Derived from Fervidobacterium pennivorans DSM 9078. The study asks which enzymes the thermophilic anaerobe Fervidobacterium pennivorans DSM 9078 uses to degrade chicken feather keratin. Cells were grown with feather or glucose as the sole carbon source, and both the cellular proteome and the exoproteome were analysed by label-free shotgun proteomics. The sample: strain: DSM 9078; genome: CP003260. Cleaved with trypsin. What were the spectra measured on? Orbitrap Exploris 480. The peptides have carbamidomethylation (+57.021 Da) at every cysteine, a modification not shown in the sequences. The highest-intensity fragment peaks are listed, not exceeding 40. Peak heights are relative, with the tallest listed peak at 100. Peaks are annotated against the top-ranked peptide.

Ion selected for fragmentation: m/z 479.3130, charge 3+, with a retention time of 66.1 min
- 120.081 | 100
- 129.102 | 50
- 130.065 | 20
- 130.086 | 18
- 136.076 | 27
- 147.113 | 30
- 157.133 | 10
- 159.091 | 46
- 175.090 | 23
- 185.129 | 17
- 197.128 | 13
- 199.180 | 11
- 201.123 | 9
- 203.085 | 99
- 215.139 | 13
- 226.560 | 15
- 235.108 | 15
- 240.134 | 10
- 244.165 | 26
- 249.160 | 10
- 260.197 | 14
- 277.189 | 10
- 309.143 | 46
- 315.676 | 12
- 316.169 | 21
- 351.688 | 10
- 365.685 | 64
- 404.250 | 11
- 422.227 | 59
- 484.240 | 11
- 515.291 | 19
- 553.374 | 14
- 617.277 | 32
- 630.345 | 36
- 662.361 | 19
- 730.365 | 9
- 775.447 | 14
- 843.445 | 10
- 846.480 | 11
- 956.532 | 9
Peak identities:
147.113: y1+
244.165: y2+
553.374: y5+
277.189: y5++
129.102: y1-H2O+
130.086: y1-NH3+
What it could be:
  KLVLATGSLPVIPK (0.60)
  none of these (0.40)
Neutral mass: 1434.917 Da